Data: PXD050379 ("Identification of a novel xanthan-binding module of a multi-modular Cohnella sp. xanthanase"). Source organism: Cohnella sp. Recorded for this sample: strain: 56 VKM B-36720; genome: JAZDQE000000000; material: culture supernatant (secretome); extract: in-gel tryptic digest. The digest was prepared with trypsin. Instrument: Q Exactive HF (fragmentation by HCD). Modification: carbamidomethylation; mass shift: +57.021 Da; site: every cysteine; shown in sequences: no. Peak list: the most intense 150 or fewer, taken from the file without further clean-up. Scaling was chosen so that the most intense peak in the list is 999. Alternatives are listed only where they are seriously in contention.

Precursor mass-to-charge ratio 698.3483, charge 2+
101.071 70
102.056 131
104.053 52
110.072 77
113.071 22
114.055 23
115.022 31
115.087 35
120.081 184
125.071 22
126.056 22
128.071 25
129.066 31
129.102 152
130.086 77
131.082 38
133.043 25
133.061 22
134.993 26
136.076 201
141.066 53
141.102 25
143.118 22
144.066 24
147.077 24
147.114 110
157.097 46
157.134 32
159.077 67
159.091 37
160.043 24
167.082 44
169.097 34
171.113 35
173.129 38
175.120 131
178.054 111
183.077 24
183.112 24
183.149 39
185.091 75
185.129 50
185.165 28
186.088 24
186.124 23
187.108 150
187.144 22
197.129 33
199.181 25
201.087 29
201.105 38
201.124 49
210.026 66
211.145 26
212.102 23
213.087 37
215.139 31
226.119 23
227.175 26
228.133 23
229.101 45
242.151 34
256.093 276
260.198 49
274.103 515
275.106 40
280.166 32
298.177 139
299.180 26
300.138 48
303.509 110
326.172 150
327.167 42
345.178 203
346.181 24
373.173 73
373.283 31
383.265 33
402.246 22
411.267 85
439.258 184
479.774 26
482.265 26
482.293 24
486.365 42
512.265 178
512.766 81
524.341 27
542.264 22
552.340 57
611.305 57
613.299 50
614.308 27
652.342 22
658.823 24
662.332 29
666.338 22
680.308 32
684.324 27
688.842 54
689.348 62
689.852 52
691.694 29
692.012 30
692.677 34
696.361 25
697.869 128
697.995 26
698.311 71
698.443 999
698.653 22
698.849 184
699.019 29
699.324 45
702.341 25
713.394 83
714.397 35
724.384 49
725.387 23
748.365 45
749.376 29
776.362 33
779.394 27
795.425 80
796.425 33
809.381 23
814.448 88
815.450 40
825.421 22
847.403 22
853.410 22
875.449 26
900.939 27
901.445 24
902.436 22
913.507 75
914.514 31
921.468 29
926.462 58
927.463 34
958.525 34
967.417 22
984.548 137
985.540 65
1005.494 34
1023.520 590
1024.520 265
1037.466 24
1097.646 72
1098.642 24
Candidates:
1. ASDVPMAIEAYTK: 99%
Modifications: none | Monoisotopic mass: 1394.6752 Da | Mass error: +4.9 ppm | Share of listed intensity explained: 37% | Measured neutral mass: 1394.682 Da | Stretches of unproven order: A1-S2, A10-T12
Marked peaks: 102.056 E immonium, 104.053 M immonium, 129.102 y1-H2O, 130.086 y1-NH3, 131.082 a2, 136.076 Y immonium, 141.066 b2-H2O, 147.114 y1, 159.077 b2, 256.093 b3-H2O, 274.103 b3, 275.106 b3+i, 300.138 internal-PMA, 345.178 a4, 346.181 a4+i, 373.173 b4, 482.265 y4, 512.265 y9^2, 512.766 y9^2+i, 542.264 internal-PMAIE, 611.305 y5, 613.299 internal-PMAIEA, 614.308 internal-PMAIEA+i, 689.348 p-H2O^2, 689.852 p-H2O^2+i, 724.384 y6, 725.387 y6+i, 795.425 y7, 796.425 y7+i, 926.462 y8, 927.463 y8+i, 1023.520 y9, 1024.520 y9+i